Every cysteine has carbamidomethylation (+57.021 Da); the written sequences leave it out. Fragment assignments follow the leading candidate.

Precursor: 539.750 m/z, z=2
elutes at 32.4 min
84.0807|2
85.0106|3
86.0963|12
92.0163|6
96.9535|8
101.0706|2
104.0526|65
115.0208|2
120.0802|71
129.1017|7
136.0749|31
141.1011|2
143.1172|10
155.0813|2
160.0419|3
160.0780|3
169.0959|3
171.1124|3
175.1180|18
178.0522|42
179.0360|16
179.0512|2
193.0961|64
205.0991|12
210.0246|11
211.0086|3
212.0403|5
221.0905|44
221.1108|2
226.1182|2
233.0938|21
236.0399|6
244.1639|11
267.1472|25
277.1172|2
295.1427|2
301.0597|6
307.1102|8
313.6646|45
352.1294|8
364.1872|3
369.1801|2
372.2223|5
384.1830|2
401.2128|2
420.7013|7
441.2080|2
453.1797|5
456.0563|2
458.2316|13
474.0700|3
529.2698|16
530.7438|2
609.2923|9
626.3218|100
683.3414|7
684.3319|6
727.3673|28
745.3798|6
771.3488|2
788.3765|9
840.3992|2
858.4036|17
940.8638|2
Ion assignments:
175.1180: y1 +R
401.2128: y3 +PE
458.2316: y4 +G
529.2698: y5 +A
626.3218: y6 +P
313.6646: y6++
727.3673: y7 +T
364.1872: y7++
858.4036: y8 +M
221.0905: b2 +GY
352.1294: b3 +M
453.1797: b4 +T
384.1830: y3-NH3
441.2080: y4-NH3
609.2923: y6-NH3
840.3992: y8-H2O
420.7013: y8-H2O++
193.0961: a2
530.7438: parent-H2O++
141.1011: internal PA-CO
155.0813: internal GP
169.0959: internal PA
205.0991: internal MT-CO
226.1182: internal PAG
233.0938: internal MT
104.0526: M immonium
136.0749: Y immonium
Best hit: GYMTPAGPER [99%]
Modified residues: none; Molecular formula: C46H71N13O15S; Theoretical neutral mass: 1077.4913 Da; Residues the ladder does not order: G1-Y2, P8-E9

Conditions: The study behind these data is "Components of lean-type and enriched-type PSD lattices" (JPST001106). Experimental condition: organism: Rattus norvegicus. The protein sample was treated with trypsin for digestion. The fragmentation method was HCD, and the measurements were made on Q Exactive.